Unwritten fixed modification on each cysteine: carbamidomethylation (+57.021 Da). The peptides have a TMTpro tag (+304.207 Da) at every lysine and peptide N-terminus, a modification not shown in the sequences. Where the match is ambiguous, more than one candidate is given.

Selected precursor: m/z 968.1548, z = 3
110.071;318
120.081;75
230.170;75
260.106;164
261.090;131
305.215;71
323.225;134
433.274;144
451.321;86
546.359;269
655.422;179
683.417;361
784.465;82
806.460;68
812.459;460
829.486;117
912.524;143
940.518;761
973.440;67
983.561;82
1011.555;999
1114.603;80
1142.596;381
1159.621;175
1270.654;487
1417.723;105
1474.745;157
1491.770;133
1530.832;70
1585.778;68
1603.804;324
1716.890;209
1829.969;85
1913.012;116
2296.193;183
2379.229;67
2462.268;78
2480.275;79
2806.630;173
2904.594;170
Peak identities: 973.44 is y(8), 433.27 is b(1) +Q, 546.36 is b(2) +L, 683.42 is b(3) +H, 812.46 is b(4) +E, 940.52 is b(5) +Q, 1011.56 is b(6) +A, 1142.60 is b(7) +M, 1270.65 is b(8) +Q, 1417.72 is b(9) +F, 1474.75 is b(10) +G, 260.11 is y(2)-18, 261.09 is y(2)-17, 1585.78 is b(11)-17, 2379.23 is b(18)-17, 2480.28 is b(19)-17, 655.42 is a(3), 784.47 is a(4), 912.52 is a(5), 983.56 is a(6), 1114.60 is a(7), 110.07 is imm. H, 120.08 is imm. F, 305.22 is intact tag
Candidate peptides:
1. QLHEQAMQFGQLLTHLDTTQQM	99%
Molecular formula: C119[13C]7H201N33[15N]2O39S2
Matched intensity: 72%
Bonds covered: 11 of 21
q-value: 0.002
Protein match: Dynactin subunit 2 (Dctn2, Q6AYH5)
Measured neutral mass: 2901.443 Da
Peptide ends: one end was not made by the enzyme

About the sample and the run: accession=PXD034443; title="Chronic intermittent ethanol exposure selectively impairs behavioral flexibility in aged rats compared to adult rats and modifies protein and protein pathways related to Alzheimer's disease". Taxonomy: Rattus norvegicus. Sample conditions: material: hippocampus; time: aged (70 weeks old at start); tmt mix: ethanol gavage and water gavage rats; fraction: 8. The digesting enzyme was trypsin. Recorded on Q Exactive HF.